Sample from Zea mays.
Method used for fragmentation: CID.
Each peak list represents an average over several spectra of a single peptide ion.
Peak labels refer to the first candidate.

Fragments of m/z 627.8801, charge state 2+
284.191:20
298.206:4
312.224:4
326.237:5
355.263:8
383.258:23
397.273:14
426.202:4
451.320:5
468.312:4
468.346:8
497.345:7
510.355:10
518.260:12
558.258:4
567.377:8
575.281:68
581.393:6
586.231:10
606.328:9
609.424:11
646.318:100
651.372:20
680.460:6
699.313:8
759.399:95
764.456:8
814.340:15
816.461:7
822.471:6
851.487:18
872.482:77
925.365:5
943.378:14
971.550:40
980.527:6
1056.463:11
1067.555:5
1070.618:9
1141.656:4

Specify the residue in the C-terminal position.
Arginine, symbol R.

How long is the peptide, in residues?
Peptide length = 13 residues.

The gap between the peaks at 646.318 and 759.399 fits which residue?
Between the peaks lies a gap of 113.081, matching leucine or isoleucine (L/I), for which the residue mass is 113.084.

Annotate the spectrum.
284.191: b3 | 298.206: internal-LLA | 312.224: internal-VVL | 326.237: internal-VLL | 355.263: a4 | 383.258: b4 | 397.273: internal-VLLA | 518.260: y5 | 558.258: y6-NH3 | 575.281: y6 | 609.424: b6 | 646.318: y7 | 680.460: b7 | 759.399: y8 | 872.482: y9 | 971.550: y10 | 1070.618: y11 | 1141.656: y12

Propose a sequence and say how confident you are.
1. LAVVLLAGGQGTR, 99%

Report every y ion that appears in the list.
y5, y6, y7, y8, y9, y10, y11 and y12.

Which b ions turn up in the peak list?
b3, b4, b6 and b7.

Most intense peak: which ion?
m/z 646.318 is assigned as y7, that is, the last 7 residues (AGGQGTR), charge 1+.